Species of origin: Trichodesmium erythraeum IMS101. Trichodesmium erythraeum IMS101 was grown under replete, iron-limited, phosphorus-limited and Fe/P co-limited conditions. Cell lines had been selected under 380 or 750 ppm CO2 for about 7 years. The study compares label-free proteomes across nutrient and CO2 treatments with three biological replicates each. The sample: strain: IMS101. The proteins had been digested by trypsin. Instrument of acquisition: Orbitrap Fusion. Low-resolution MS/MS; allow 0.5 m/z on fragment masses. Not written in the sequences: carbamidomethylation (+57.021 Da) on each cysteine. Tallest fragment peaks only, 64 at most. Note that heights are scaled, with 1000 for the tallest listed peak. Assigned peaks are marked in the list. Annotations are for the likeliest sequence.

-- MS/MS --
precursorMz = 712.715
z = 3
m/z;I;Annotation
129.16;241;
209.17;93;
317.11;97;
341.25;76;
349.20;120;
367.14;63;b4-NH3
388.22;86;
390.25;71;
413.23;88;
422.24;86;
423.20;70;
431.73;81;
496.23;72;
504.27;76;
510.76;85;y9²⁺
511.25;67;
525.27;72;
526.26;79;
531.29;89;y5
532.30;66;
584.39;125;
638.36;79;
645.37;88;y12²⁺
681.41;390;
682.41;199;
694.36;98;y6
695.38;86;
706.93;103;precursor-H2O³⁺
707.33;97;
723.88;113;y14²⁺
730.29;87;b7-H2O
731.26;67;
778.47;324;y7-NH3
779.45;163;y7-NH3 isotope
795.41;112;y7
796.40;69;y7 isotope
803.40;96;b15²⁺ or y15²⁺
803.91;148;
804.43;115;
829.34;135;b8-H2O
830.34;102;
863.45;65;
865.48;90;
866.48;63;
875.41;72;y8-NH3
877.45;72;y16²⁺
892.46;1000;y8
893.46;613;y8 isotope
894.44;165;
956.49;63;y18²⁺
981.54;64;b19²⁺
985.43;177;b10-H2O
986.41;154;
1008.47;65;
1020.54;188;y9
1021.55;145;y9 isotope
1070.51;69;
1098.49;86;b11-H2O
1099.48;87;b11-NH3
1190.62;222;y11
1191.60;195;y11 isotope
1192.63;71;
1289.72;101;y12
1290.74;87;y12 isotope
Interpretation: QPASFCGVVGIKPTYGLVSR (confidence 99%)
Modifications: only the fixed ones | Elemental formula: C96H154N26O27S | Calculated mass: 2135.1197 Da | Explained intensity: 57% | Backbone bonds with an ion: 11 of 19 | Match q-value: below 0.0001 | From protein: Glutamyl-tRNA(Gln) amidotransferase subunit A (gatA, Q113L8)